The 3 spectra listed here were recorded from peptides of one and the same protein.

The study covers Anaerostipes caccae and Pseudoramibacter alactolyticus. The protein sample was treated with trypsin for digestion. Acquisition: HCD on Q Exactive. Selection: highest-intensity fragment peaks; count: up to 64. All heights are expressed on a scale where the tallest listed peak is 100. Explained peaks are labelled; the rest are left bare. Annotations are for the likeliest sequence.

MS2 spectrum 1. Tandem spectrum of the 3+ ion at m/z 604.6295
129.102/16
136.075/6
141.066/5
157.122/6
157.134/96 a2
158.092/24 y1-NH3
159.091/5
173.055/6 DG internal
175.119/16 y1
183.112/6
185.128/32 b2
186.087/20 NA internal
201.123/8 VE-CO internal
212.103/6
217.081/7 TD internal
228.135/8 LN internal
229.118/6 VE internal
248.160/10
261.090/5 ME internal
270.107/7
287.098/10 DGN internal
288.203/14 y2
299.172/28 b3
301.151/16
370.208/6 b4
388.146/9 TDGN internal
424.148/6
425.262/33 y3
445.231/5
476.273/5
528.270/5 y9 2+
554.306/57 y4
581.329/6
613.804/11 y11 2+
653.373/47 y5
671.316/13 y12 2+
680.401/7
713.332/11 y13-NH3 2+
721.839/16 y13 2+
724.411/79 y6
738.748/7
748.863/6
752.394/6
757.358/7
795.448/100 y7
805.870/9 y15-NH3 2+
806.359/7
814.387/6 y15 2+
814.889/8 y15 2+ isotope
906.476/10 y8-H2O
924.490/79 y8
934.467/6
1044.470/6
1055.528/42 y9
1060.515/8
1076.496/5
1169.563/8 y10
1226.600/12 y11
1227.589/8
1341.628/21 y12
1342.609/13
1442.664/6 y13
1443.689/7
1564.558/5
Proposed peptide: ALNATDGNMEAAVEHLR, probability 0.99

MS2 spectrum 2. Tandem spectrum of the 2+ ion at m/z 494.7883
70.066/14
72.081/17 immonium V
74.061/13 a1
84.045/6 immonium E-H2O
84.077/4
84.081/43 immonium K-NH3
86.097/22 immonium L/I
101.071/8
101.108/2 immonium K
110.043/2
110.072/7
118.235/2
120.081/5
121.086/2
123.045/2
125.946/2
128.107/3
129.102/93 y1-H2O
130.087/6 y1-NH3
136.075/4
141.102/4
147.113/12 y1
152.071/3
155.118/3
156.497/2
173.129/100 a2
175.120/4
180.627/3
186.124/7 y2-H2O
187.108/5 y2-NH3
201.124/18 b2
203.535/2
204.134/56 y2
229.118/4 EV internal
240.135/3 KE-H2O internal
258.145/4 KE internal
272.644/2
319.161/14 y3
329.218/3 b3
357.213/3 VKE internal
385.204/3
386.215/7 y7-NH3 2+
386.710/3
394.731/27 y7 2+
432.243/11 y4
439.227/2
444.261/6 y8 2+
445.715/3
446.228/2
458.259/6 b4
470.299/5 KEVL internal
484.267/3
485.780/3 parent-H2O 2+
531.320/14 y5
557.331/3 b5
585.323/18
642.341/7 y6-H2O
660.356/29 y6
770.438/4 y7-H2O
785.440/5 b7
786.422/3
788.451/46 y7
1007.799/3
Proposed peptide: TVKEVLDGK, probability 0.99

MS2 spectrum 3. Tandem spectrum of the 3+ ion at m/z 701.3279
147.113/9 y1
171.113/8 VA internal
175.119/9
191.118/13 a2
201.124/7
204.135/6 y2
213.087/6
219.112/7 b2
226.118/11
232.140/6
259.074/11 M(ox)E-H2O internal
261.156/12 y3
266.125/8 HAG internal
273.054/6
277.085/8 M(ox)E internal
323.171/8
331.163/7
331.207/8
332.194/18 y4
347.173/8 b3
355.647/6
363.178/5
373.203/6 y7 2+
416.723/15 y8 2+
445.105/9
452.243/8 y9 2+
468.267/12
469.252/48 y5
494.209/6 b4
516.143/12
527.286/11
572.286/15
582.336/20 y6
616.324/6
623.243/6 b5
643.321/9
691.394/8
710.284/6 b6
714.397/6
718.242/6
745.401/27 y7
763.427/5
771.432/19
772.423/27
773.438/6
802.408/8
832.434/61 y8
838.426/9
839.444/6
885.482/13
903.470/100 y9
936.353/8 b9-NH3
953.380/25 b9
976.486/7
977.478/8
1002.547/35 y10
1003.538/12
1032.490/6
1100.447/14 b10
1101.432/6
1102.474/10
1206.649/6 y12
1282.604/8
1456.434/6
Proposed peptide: FAQM(ox)ESADGFVASYIHAGGK, probability 0.99

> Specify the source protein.
Elongation factor Ts (tsf, B0MDL8, Anaerostipes caccae).

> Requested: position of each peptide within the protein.
ALNATDGNMEAAVEHLR (25-41), TVKEVLDGK (124-132), FAQMESADGFVASYIHAGGK (145-164).

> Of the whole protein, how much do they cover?
The peptides include 46 of the 310 residues of the protein (15%).